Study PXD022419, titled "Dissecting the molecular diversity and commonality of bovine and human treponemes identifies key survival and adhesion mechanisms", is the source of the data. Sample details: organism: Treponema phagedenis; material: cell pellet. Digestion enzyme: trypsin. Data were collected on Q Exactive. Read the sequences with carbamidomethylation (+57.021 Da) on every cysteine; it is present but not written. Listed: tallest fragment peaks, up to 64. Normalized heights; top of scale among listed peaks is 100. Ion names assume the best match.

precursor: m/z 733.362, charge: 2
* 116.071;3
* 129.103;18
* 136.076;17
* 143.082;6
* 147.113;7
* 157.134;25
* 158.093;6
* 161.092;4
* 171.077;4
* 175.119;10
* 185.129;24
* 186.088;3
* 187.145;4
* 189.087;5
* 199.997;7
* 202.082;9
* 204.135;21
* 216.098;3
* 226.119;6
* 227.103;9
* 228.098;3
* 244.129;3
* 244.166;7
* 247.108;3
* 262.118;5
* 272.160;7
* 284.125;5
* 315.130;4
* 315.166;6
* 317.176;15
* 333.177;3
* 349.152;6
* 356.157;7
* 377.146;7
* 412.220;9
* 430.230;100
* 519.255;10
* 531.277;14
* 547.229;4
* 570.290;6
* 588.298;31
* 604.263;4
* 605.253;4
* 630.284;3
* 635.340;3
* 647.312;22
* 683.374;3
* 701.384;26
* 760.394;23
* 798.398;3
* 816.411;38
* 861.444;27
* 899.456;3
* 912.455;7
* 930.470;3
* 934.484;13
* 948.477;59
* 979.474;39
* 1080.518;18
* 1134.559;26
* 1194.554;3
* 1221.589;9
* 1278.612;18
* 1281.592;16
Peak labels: y1 = 147.113, y2 = 204.135, y3 = 333.177, y4 = 430.230, y5 = 531.277, y6 = 588.298, y7 = 701.384, y8 = 816.411, y9 = 979.474, y10 = 1080.518, y11 = 1194.554, y12 = 1281.592, b2 = 185.129, b3 = 272.160, y1-H2O = 129.103, y3-H2O = 315.166, y4-H2O = 412.220, y6-H2O = 570.290, y7-H2O = 683.374, y8-H2O = 798.398, a2 = 157.134, a3 = 244.166, int(SN) = 202.082, int(NT) = 216.098, int(PE) = 227.103, int(PEG) = 284.125, imm(Y) = 136.076
Match: IASNTYDLGTPEGK, firm
Mods: none
Calculated mass: 1464.7096 Da
Share of listed intensity explained: 57%
Bond coverage: 12 of 13
Precursor neutral mass: 1464.709 Da
Stretches of unproven order: I1-A2